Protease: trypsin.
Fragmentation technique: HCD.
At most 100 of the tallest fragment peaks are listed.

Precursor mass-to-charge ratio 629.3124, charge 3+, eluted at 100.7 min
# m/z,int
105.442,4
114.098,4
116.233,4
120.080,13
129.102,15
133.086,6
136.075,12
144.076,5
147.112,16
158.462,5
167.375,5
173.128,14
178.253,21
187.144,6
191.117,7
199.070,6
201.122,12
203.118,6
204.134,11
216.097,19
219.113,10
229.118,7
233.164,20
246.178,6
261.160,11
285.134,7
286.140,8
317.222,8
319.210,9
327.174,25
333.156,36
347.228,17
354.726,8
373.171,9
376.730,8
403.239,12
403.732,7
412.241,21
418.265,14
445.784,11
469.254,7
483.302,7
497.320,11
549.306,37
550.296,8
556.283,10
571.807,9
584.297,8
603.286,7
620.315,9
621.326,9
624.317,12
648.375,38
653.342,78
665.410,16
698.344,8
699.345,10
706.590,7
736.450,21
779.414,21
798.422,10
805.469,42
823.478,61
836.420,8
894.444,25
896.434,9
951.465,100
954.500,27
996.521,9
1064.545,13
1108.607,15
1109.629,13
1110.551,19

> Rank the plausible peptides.
- TNYLFHNETLPSFFR | 0.99

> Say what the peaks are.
{"469.254": "y3", "556.283": "y4", "653.342": "y5", "327.174": "y5(2+)", "996.521": "y8", "1110.551": "y9", "624.317": "y10(2+)", "216.097": "b2", "199.070": "b2-17", "120.080": "imm F", "136.075": "imm Y"}

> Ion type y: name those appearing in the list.
y3, y4, y5, y8, y9 and y10.

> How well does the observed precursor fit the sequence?
The m/z should be 629.3126 in theory, so the error is -0.3 ppm.

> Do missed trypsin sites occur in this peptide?
It has none.